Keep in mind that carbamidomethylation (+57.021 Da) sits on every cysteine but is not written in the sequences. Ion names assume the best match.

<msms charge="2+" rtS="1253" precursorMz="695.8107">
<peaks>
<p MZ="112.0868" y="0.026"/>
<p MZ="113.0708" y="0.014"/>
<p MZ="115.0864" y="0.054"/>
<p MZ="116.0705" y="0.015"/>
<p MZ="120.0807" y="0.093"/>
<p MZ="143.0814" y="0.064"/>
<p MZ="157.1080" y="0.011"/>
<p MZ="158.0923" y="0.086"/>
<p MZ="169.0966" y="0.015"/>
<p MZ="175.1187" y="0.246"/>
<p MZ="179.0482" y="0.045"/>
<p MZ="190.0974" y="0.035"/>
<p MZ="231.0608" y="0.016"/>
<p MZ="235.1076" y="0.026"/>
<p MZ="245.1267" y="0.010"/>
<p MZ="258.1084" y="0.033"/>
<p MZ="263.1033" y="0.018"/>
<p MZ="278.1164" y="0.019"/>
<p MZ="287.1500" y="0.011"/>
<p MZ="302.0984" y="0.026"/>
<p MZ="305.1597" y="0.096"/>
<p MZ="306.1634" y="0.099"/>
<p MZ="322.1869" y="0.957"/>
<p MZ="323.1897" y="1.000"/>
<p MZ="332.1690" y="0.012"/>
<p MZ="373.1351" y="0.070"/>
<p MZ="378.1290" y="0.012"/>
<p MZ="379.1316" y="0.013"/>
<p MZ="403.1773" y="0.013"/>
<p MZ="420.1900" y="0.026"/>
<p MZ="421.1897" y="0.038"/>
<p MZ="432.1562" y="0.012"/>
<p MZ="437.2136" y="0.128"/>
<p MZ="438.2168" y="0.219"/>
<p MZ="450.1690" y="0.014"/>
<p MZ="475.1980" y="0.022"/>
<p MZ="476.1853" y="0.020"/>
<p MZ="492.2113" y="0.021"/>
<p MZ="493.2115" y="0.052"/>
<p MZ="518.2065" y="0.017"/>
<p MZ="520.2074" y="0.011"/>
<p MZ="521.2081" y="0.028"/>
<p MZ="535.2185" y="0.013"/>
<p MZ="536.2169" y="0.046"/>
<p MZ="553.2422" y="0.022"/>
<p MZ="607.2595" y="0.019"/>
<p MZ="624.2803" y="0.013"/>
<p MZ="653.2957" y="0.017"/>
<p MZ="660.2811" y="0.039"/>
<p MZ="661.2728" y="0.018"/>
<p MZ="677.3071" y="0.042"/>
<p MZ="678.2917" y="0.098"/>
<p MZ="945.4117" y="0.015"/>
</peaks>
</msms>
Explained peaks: 179.05: y(1), 278.12: y(2), 660.28: y(12)^2, 945.41: b(9)
Match: AGDKDDITEPAVC (confidence 0.50)
Observed mass: 1389.607 Da

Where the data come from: Protein digestion was performed with trypsin. Instrument: Orbitrap Exploris 240; fragmentation: HCD.